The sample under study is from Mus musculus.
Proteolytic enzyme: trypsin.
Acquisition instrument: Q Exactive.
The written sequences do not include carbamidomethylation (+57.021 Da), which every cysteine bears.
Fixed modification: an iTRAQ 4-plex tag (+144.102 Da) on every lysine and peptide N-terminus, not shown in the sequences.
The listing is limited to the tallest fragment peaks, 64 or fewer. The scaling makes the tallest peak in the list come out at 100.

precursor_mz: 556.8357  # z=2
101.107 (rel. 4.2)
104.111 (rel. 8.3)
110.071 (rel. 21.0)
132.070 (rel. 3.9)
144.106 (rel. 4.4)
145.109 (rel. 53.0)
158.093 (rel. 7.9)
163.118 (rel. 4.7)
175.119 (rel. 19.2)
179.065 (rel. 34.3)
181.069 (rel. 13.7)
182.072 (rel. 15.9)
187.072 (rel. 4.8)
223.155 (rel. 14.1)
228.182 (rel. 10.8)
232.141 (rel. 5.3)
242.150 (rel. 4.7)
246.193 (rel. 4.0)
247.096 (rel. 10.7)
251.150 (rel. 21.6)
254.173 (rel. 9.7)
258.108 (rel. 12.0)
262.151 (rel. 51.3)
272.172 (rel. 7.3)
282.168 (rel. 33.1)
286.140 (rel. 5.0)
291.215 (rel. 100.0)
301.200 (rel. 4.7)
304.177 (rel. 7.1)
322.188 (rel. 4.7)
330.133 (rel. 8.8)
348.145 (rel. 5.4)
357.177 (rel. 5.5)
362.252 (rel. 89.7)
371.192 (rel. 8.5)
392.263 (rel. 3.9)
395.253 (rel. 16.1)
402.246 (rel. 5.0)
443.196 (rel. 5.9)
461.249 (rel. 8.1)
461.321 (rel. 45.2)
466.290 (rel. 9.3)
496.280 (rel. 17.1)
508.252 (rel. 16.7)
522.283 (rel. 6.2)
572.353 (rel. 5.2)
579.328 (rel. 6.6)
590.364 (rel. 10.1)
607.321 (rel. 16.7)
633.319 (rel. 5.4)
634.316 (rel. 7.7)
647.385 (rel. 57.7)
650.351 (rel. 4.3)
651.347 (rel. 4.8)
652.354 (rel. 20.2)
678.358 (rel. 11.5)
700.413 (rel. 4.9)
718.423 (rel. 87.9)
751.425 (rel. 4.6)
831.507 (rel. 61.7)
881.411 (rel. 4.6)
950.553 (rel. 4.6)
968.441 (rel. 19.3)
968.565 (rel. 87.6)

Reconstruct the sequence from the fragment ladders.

The neutral mass calculated from the precursor m/z 556.8357 and charge 2+ is 1111.657 Da.

y series, C-terminal end first, starting from the mass of water plus a proton (19.018):
y1 291.215: +272.197 = K(+144.10)
y2 362.252: +71.037 = A
y3 461.321: +99.069 = V
y4 590.364: +129.043 = E
y5 647.385: +57.021 = G
y6 718.423: +71.038 = A
y7 831.507: +113.084 = L/I
Remaining mass between the last y ion and MH+: 281.16 = H with the terminal +144.10

b ions: N-terminus first, starting mass one proton (1.007):
b1 282.168: +281.161 = H with the terminal +144.10
b2 395.253: +113.085 = L/I
b3 466.290: +71.037 = A
b 652.354: +186.064 = a gap that may be W, or A + D, or E + G (this step gives no order)
b 751.425: +99.071 = V
From the last b ion to the whole peptide (MH+, less water): 343.23 = a gap that may be A + K(+144.10) (this step gives no order)

The matching sequence is HLAGEVAK, which has a calculated mass of 1111.659 Da. The masses do not tell L from I, so that choice is not read from the ladders.

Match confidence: confident, 99%
Explained peaks: 110.07 (H immonium), 145.11 (tag ion), 187.07 (internal GE), 242.15 (internal LAG), 254.17 (a1), 258.11 (internal AGE), 282.17 (b1), 286.14 (internal GEV), 291.22 (y1), 357.18 (internal AGEV), 362.25 (y2), 371.19 (internal LAGE), 395.25 (b2), 461.32 (y3), 466.29 (b3), 572.35 (y4-18), 590.36 (y4), 647.39 (y5), 652.35 (b5), 700.41 (y6-18), 718.42 (y6), 751.43 (b6), 831.51 (y7)